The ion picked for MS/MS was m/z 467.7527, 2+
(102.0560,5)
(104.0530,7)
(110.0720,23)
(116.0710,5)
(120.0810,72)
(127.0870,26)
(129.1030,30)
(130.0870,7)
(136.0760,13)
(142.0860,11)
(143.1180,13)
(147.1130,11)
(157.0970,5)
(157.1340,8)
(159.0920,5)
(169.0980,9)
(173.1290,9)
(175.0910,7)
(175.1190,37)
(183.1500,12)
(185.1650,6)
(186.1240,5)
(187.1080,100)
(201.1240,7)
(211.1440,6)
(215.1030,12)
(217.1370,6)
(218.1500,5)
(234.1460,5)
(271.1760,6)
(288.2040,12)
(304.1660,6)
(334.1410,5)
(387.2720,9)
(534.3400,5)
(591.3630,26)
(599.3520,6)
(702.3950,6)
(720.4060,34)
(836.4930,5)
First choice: DVEGFVIR
Confidence in the match: high
Other contenders: nothing close
Monoisotopic mass: 933.4920 Da
Matched intensity: 57%
Source protein: tRNA ligase (NCU04410, Q7RZ64)
Residues: 295-302
Precursor neutral mass: 933.491 Da
Residues whose order the peaks leave open: D1-V2
Fragment matches: 102.0560 = immonium E, 120.0810 = immonium F, 175.1190 = y1, 187.1080 = a2, 215.1030 = b2, 271.1760 = y2-17, 288.2040 = y2, 304.1660 = internal GFV, 334.1410 = internal EGF, 387.2720 = y3, 534.3400 = y4, 591.3630 = y5, 702.3950 = y6-18, 720.4060 = y6

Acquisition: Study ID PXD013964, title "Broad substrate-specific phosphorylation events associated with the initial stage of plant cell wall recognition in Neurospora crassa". This one is from Neurospora crassa. Sample details: strain: FGSC 2489; genotype: wild type; medium: Vogel's salts, pre-grown on 2% sucrose; treatment: D-galacturonic acid + L-rhamnose; dose: 1 mM each; time: 2 minute. The proteins underwent trypsin digestion. Note that the instrument was Q Exactive.